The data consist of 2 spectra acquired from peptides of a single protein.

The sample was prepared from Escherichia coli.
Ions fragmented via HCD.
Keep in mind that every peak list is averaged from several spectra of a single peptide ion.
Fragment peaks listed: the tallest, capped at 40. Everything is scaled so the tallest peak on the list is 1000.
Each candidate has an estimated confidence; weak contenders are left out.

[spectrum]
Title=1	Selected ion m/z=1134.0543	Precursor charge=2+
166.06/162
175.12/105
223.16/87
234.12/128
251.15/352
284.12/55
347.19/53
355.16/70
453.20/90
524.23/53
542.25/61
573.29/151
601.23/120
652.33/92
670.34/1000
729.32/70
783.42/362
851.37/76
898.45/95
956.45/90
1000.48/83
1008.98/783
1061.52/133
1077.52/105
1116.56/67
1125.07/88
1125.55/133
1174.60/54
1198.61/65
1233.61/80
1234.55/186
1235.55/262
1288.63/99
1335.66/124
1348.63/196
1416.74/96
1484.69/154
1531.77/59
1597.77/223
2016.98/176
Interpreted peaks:
  670.34 y6
  1008.98 y18^2
  783.42 y7
  251.15 b2
  1597.77 b14
  2016.98 y18
  1484.69 b13
  573.29 y5
  1061.52 y9
  1125.55 precursor-NH3^2
  601.23 internal PGEAMD
  1077.52 y19^2
  1288.63 y11
  1416.74 y12
  898.45 y8
  652.33 y6-H2O
  453.20 internal PPEE
  223.16 a2
  1000.48 y18-NH3^2
  851.37 b8
  355.16 internal PGEA
  1531.77 y13
  284.12 internal PGE
  1174.60 y10
  524.23 internal PPEEA
  347.19 y3
Plausible peptides:
* IHPGEAMDKNLYDLPPEEAK: 99%

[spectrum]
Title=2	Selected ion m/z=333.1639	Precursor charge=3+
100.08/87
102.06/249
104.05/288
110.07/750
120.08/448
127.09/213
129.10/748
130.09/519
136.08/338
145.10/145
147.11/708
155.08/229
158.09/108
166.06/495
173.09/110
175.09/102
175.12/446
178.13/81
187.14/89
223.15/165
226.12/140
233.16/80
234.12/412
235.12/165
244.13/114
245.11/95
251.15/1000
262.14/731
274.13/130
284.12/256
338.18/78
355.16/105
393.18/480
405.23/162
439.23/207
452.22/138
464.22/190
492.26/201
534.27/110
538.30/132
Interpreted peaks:
  251.15 b2
  110.07 imm(H)
  129.10 y1-H2O
  262.14 y2
  147.11 y1
  130.09 y1-NH3
  393.18 y3
  104.05 imm(M)
  284.12 internal PGE
  102.06 imm(E)
  155.08 internal PG
  127.09 internal PG-CO
  464.22 y4
  223.15 a2
  235.12 internal HP
  405.23 b4
  244.13 y2-H2O
  534.27 b5
  355.16 internal PGEA
  245.11 y2-NH3
Plausible peptides:
* IHPGEAMDK: 99%

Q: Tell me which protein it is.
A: Glutamine synthetase (glnA, P0A9C5).

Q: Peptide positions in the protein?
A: IHPGEAMDK (387-395), IHPGEAMDKNLYDLPPEEAK (387-406).

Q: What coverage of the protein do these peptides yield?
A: They cover 4% of the protein, 20 of its 469 residues.